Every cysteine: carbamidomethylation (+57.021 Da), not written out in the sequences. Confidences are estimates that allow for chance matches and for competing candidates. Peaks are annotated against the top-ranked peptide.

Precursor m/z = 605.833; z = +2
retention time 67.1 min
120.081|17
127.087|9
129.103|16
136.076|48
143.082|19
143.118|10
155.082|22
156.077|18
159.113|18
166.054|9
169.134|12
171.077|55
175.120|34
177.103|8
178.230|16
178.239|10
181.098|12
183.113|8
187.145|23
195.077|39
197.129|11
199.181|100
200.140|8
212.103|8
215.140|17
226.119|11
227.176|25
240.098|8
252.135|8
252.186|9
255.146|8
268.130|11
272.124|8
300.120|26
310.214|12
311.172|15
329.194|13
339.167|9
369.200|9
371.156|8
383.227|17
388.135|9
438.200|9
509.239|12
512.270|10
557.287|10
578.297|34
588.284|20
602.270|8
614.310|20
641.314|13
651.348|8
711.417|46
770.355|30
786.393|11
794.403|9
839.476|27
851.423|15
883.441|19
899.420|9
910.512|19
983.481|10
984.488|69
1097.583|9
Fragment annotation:
199.18 → a2
984.49 → y8
770.36 → y6
227.18 → b2
883.44 → y7
383.23 → y3
641.31 → y5
310.21 → b3-H2O
512.27 → y4
388.14 → int. EEE
252.19 → y2
Candidate peptides:
- LITLEEEMTK[Label:2H(4)] - near certain, 99%
Molecular formula: C52H87[2H]4N11O19S
Calculated monoisotopic mass: 1209.6464 Da
Explained intensity: 27%
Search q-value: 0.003
Protein's organism: Homo sapiens
Precursor neutral mass: 1209.651 Da
Order not shown by the fragments: T9-K10

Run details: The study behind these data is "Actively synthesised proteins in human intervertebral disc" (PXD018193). Material from Homo sapiens was analysed. Sample details: material: annulus fibrosus; clinical group: adolescent idiopathic scoliosis (young, non-degenerated); treatment: ex vivo explant culture with heavy arginine and lysine in hypoxia (1% oxygen); time: 7 days; medium: arginine- and lysine-free alpha-MEM with 10% dialysed FBS, Arg6 and Lys4. The proteins had been digested by trypsin. The instrument in this experiment was Orbitrap Fusion Lumos; ions were fragmented by HCD.